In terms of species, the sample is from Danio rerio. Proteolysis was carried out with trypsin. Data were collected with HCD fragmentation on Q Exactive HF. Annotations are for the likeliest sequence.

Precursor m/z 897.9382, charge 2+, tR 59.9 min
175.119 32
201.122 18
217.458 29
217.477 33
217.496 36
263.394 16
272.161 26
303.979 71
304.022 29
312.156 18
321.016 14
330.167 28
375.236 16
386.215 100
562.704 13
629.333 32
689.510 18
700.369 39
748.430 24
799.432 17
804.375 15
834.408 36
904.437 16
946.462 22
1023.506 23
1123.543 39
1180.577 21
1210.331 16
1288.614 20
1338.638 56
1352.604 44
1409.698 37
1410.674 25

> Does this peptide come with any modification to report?
Yes, as follows: oxidation on M9.

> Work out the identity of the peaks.
175.12 = y1 | 386.22 = y3 | 629.33 = y6 | 700.37 = y7 | 799.43 = y8 | 946.46 = y9 | 1180.58 = y11 | 1352.60 = y13 | 330.17 = b3 | 1288.61 = y13-CH4SO | 312.16 = b3-H2O | 201.12 = a2 | 272.16 = int TIG

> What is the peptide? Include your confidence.
VETIGDAYM(+15.99)VASGVPNR (confident, 99%)

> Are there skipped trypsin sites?
Zero missed sites.